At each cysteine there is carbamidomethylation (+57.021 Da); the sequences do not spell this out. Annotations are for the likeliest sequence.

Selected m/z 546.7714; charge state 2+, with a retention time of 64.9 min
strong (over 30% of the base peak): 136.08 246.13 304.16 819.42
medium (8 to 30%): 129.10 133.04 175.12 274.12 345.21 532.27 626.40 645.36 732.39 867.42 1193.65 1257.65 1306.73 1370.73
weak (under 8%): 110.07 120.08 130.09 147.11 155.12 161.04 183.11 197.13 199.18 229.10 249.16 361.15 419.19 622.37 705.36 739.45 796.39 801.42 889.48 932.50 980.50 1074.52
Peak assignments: y(1) +R = 175.12; y(2) +E = 304.16; y(3) +D = 419.19; y(4) +I = 532.27; y(5) +L = 645.36; y(6) +S = 732.39; y(7) +S = 819.42; y(8) +L = 932.50; b(2) +CL = 274.12; b(3) +S = 361.15; a(1) = 133.04; a(2) = 246.13
Best candidate: CLSSLIDER, probability 99%
Mods: only the fixed ones
Elemental formula: C44H77N13O17S
Calculated monoisotopic mass: 1091.5281 Da
Error: +0.1 ppm
Explained intensity: 58%
Neutral mass: 1091.528 Da
Order taken from the database: none

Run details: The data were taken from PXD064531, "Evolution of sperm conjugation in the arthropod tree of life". Recorded for this sample: organism: Lepyronia quadrangularis; material: spermatostyles (pooled from several males); extract: SDS-PAGE gel slice, in-gel tryptic digest; fraction: gel slice 3. Cleavage enzyme: trypsin. For these measurements the instrument was Orbitrap Fusion Lumos.